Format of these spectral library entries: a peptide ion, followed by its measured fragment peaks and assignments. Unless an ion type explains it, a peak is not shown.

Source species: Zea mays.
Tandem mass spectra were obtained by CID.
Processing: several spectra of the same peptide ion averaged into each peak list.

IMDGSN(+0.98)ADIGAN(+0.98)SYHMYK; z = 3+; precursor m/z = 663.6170
302.090/13 = internal-N(+0.98)AD | 389.125/12 = internal-SN(+0.98)AD | 507.720/28 = y8 2+ | 578.259/15 = y4 | 685.795/34 = y12 2+ |
690.278/16 = b7 | 743.305/21 = y13 2+ | 805.290/41 = b8 | 815.333/30 = y15 2+ | 828.361/23 = y6 |
864.341/25 = y16-NH3 2+ | 872.849/100 = y16 2+ | 900.388/12 = b9-H2O | 938.370/65 = y17 2+ | 938.859/21 = y17 2+ isotope |
943.393/37 = y7 | 944.385/37 = y7 isotope | 975.397/19 = b10 | 1014.406/19 = y8 | 1071.442/73 = y9 |
1184.537/13 = y10
Conf.: 99%

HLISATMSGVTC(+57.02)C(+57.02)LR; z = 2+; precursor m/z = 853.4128
251.144/76 = b2 | 364.228/100 = b3 | 522.296/46 = b5 | 623.344/44 = b6 | 709.300/45 = y5 |
754.379/69 = b7 | 841.411/57 = b8 | 844.395/67 = precursor-H2O 2+ | 844.895/97 = precursor-H2O 2+ isotope | 865.388/66 = y7 |
952.420/57 = y8 | 1083.461/41 = y9 | 1184.507/38 = y10 | 1342.569/61 = y12 | 1455.656/38 = y13 |
1456.655/39 = y13 isotope
Conf.: 99%

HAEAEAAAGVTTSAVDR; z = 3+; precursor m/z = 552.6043
209.099/3 = b2 | 320.130/9 = b3-H2O | 338.135/7 = b3 | 389.207/5 = y3 | 409.175/9 = b4 |
510.221/4 = a5 | 538.216/23 = b5 | 547.275/39 = y5 | 581.256/10 = a6 | 591.242/4 = b6-H2O |
609.252/56 = b6 | 630.305/7 = y6-H2O | 648.320/51 = y6 | 652.296/10 = a7 | 662.281/5 = b7-H2O |
680.290/56 = b7 | 723.336/5 = a8 | 731.359/9 = y7-H2O | 749.368/100 = y7 | 751.326/17 = b8 |
780.354/7 = a9 | 790.336/6 = b9-H2O | 808.347/59 = b9 | 848.437/16 = y8 | 879.419/3 = a10 |
905.456/32 = y9 | 907.416/7 = b10 | 976.498/8 = y10
Conf.: 99%

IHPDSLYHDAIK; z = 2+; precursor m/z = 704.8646
223.152/11 = a2 | 251.145/30 = b2 | 331.235/7 = y3 | 446.256/8 = y4 | 579.787/23 = y10 2+ |
580.297/10 = y10 2+ isotope | 583.313/10 = y5 | 639.301/10 = y11-H2O 2+ | 648.307/7 = y11 2+ | 1149.522/7 = b10 |
1158.563/100 = y10
Conf.: 99%

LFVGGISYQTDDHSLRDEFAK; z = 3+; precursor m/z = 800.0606
233.160/26 = a2 | 261.155/36 = b2 | 360.222/9 = b3 | 417.244/5 = b4 | 446.270/6 = a5 |
474.263/8 = b5 | 494.252/4 = y4 | 551.777/4 = y9 2+ | 559.351/9 = a6 | 587.347/10 = b6 |
680.310/6 = y18 3+ | 713.333/31 = y19 3+ | 717.325/5 = b13 2+ | 717.828/6 = b13 2+ isotope | 762.356/11 = y20 3+ |
781.354/10 = y13 2+ | 794.051/4 = precursor-H2O 3+ | 862.886/15 = y14 2+ | 897.396/4 = y15-H2O 2+ | 897.893/5 = y15-NH3 2+ |
906.402/48 = y15 2+ | 962.943/14 = y16 2+ | 965.495/4 = b9 | 991.452/29 = y17 2+ | 1010.961/6 = y18-H2O 2+ |
1019.964/100 = y18 2+ | 1060.489/6 = y19-H2O 2+ | 1069.497/84 = y19 2+ | 1102.548/7 = y9 | 1143.031/11 = y20 2+
Conf.: 99%